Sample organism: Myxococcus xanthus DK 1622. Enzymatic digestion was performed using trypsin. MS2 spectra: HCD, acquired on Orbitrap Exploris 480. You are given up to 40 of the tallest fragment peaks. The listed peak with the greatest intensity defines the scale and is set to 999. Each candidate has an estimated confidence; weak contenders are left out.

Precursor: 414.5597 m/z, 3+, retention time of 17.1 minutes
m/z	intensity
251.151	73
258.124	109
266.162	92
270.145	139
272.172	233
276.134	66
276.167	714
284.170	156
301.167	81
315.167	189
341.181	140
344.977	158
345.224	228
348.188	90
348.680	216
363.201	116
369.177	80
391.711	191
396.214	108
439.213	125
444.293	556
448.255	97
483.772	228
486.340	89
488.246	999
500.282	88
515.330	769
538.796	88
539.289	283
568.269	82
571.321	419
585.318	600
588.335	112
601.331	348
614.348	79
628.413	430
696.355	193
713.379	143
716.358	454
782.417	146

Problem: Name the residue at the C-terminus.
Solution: The residue is lysine (K).

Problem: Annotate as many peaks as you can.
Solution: y5 588.335, y6^2 363.201, y7 782.417, y7^2 391.711, y8^2 448.255, y9^2 483.772, b2 276.134, y10-18^2 538.796, y10-17^2 539.289, b2-18 258.124

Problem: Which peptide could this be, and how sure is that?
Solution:
#1 FQALGHELQAK, probability 99%